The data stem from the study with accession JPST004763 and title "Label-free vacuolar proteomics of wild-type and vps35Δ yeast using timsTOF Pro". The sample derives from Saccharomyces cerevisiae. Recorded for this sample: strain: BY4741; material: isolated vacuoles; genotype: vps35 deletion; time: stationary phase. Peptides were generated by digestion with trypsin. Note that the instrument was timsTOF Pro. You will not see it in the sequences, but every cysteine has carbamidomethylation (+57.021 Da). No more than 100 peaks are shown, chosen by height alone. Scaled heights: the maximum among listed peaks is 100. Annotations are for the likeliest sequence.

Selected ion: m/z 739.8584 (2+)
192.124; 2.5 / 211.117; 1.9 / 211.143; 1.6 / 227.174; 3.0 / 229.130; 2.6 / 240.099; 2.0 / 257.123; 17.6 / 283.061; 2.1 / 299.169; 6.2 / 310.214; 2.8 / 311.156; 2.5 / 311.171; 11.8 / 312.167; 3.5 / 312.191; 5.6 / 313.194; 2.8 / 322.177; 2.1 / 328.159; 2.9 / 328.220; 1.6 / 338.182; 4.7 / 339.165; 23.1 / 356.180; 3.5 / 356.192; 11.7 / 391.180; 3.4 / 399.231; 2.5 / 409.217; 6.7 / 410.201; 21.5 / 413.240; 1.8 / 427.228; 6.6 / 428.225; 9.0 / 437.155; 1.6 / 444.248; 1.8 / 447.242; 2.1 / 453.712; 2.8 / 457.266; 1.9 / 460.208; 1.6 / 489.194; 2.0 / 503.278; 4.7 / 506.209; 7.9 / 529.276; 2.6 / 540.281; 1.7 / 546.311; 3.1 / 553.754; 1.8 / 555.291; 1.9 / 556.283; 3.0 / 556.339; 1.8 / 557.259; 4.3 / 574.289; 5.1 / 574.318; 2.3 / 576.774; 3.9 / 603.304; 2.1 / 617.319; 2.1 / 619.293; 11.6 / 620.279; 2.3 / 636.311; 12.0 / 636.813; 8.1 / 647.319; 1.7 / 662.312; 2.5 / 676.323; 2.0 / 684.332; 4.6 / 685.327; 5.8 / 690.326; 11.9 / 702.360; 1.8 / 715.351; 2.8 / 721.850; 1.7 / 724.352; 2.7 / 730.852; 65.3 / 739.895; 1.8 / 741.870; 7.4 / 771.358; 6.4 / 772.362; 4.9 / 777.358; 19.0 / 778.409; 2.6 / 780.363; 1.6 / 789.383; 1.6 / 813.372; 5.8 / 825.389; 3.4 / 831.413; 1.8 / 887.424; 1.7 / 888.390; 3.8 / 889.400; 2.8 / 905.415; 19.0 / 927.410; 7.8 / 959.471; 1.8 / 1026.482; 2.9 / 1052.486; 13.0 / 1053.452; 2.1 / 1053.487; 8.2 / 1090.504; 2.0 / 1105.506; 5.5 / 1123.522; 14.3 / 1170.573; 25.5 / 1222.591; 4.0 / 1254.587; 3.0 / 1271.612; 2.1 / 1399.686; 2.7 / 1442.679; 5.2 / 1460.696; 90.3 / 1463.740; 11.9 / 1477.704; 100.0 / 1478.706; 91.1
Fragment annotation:
1478.706 → prec
730.852 → prec-H2O^2
339.165 → b4-NH3
410.201 → b5-NH3
905.415 → y8
777.358 → y7
257.123 → b3
1123.522 → y10
1052.486 → y9
690.326 → y6
356.192 → b4
619.293 → y5
1053.487 → y9 M+1
506.209 → y4
409.217 → b5-H2O
427.228 → b5
299.169 → internal-GAVA
685.327 → b7-NH3
1105.506 → y10-H2O
574.289 → b6
338.182 → b4-H2O
1222.591 → y11
888.390 → y8-NH3
391.180 → y3
556.283 → b6-H2O
889.400 → y8-NH3 M+1
229.130 → a3
399.231 → a5
240.099 → b3-NH3
553.754 → y10-NH3^2
702.360 → b7
647.319 → y12^2
789.383 → b8
Top candidate: QGAVAFQSALDEDK
Posterior probability: 99%
Mods: none
Elemental formula: C63H99N17O24
Error: -1.8 ppm
Share of listed intensity explained: 48%
Backbone bonds with an ion: 10 of 13
Protein: Protein transport protein USE1 (USE1, P53146)
Residues: 171-184
Species: Saccharomyces cerevisiae
Precursor neutral mass: 1477.702 Da
Order not fixed by the main ion series: Q1-G2, E12-K14